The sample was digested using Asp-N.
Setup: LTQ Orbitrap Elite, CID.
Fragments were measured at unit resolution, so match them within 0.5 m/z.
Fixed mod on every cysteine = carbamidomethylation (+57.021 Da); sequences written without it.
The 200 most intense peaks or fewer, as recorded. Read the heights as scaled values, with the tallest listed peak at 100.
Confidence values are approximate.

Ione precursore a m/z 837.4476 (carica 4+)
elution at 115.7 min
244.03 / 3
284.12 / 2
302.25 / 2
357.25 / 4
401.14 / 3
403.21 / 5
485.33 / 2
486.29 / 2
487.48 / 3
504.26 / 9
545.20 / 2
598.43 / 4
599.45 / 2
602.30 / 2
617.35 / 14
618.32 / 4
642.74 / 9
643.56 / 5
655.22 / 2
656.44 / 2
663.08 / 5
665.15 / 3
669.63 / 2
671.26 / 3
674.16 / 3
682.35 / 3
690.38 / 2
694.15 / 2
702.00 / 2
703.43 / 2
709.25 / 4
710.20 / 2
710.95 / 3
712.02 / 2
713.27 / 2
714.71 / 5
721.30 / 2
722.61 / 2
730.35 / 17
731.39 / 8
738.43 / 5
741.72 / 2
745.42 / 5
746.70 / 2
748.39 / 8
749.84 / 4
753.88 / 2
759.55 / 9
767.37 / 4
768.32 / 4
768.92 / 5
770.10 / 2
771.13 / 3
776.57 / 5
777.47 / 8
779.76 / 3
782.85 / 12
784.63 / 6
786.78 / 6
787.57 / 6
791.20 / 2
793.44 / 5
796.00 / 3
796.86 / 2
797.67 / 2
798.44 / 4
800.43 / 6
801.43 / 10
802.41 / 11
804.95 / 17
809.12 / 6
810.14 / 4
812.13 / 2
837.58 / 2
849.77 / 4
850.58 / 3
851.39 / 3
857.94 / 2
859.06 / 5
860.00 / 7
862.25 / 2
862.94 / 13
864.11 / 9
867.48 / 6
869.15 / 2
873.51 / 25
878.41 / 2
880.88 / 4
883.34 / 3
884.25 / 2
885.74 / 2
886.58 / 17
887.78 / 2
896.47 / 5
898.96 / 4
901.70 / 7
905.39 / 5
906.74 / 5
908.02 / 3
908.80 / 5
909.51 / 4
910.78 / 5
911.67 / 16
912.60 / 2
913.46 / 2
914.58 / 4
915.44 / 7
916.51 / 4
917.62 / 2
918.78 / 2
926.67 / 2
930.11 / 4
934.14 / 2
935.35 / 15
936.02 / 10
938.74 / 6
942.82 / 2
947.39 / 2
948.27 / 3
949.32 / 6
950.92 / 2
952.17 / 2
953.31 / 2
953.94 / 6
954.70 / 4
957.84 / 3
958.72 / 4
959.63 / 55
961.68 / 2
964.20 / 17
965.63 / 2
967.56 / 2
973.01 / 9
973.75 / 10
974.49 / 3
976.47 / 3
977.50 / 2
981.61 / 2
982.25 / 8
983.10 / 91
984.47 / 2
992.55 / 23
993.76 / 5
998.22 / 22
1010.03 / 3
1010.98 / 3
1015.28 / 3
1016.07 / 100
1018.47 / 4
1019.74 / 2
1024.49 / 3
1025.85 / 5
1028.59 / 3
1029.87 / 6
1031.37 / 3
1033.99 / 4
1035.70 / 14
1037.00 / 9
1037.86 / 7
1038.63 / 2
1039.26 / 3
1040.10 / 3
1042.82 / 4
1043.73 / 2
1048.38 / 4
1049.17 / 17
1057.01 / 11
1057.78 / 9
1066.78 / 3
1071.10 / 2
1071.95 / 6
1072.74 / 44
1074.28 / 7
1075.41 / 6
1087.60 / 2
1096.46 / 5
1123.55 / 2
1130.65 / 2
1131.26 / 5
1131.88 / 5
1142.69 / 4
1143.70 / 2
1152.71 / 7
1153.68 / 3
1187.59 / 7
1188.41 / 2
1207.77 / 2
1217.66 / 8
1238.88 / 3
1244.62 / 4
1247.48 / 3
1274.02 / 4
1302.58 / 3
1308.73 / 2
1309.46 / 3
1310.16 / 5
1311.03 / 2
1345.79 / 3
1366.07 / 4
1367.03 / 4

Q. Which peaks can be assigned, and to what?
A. 403.21 = y(4); 504.26 = y(5); 617.35 = y(6); 730.35 = y(7); 801.43 = y(8); 914.58 = y(9); 959.63 = y(25)+++; 244.03 = b(2); 973.01 = b(16)++; 1037.00 = b(17)++; 982.25 = b(25)+++; 964.20 = b(16)-H2O++; 618.32 = y(6) isotope; 731.39 = y(7) isotope

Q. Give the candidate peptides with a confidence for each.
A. DQINPEIKRWFAFAVEKCAELAILTKAAN
ID confidence: 0.99
Could also be: nothing close

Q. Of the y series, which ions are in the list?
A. y4, y5, y6, y7, y8, y9 and y25.

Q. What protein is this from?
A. Probable 5-methyltetrahydropteroyltriglutamate--homocysteine methyltransferase (met26, Q9UT19), residues 344 to 372.

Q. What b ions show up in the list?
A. b2, b16, b17 and b25.

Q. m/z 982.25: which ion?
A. m/z 982.25, ion b(25)+++, the first 25 residues (DQINPEIKRWFAFAVEKCAELAILT), charge 3+.